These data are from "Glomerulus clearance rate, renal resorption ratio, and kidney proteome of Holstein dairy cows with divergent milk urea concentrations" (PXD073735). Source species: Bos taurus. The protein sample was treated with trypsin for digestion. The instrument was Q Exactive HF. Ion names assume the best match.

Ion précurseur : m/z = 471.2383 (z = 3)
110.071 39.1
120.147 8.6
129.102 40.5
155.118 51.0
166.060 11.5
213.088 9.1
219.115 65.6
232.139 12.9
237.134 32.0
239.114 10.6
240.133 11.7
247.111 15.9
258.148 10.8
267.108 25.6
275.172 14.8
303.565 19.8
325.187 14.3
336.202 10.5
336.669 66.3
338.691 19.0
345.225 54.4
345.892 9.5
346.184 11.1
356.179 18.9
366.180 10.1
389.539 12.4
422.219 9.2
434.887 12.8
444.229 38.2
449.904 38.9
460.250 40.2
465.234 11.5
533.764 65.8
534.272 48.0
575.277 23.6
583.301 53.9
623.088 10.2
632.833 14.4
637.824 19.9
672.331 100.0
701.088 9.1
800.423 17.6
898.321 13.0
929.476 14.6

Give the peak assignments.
{"110.071": "imm H", "213.088": "int. PD", "219.115": "a2", "232.139": "y2", "237.134": "int. VH", "239.114": "int. HE-CO", "247.111": "b2", "267.108": "int. HE", "336.202": "int. VVH", "336.669": "y6++", "345.225": "y3", "346.184": "b3", "356.179": "y9+++", "366.180": "int. VHE", "449.904": "precursor-CH4SO+++", "460.250": "y4", "465.234": "y8++", "533.764": "y9++", "575.277": "y5", "583.301": "y10++", "632.833": "y11++", "672.331": "y6", "800.423": "y7", "929.476": "y8"}

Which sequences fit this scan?
M(ox)VVHEKPDDLGR
How sure: 99%